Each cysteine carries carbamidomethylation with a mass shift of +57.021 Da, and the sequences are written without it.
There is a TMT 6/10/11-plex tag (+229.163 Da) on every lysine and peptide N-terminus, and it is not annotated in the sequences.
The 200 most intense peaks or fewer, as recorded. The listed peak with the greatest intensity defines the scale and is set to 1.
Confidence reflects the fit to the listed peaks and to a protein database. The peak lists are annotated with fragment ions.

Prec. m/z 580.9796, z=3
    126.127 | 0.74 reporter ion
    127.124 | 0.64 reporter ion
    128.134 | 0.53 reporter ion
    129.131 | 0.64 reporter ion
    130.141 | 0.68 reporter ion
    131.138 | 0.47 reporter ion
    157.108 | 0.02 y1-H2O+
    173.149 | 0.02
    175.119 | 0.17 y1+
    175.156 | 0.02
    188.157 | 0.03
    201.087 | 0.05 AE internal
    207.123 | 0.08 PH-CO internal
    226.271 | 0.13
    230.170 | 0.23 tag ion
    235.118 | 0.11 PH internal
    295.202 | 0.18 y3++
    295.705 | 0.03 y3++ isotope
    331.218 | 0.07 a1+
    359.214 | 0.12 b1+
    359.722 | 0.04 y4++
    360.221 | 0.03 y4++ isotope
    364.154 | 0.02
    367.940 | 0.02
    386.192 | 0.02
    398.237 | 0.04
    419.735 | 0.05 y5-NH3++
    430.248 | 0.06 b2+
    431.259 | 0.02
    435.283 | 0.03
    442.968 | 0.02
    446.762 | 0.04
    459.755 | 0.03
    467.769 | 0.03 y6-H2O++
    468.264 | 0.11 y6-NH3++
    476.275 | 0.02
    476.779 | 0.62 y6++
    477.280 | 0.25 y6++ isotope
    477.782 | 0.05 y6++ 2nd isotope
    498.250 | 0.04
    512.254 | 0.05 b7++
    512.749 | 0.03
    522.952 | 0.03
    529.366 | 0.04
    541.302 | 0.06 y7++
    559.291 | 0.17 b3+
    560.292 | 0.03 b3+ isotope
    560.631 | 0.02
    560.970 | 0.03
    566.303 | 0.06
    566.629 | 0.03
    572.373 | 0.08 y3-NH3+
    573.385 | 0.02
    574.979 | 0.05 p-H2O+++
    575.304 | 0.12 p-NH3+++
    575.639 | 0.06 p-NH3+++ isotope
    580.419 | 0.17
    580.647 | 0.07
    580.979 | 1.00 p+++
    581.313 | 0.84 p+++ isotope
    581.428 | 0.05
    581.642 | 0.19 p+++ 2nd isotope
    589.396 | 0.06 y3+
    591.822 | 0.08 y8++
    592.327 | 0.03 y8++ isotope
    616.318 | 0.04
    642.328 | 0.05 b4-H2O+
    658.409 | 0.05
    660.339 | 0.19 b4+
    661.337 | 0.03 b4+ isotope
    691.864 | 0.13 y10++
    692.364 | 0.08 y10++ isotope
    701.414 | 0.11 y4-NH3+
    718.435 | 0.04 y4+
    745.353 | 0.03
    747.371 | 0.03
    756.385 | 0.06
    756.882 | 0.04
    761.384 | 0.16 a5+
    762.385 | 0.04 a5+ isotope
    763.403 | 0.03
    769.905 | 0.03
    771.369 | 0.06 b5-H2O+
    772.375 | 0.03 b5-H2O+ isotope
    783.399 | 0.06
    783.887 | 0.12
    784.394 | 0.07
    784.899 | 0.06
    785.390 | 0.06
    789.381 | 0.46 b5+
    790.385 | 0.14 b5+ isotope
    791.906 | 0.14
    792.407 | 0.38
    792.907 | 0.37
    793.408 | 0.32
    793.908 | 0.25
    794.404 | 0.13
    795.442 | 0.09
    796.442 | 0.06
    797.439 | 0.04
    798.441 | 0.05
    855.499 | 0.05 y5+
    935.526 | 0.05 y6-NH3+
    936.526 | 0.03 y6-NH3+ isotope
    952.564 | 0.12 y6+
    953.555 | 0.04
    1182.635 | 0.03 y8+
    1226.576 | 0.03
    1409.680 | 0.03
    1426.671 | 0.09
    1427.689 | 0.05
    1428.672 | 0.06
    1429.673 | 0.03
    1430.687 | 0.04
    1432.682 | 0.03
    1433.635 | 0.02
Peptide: EAETEPHEGKR, probability 99%
Modified residues: only the fixed ones | Formula: C68[13C]8H123N19[15N]2O25 | Backbone bonds with an ion: 9 of 10 | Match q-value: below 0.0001 | Source protein: Protein BUD31 homolog (BUD31, P41223) | Position in protein: 31-41 | Organism: Homo sapiens | Measured neutral mass: 1739.917 Da | Order taken from the database: G9-K10

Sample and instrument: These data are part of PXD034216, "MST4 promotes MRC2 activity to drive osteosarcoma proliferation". Sample species: Homo sapiens. Recorded for this sample: strain: SaOS-2; material: osteosarcoma cells; tmt mix: MST4 overexpression and empty vector control, three replicates each. The digest was prepared with trypsin. Spectra were recorded on Orbitrap Fusion using HCD fragmentation.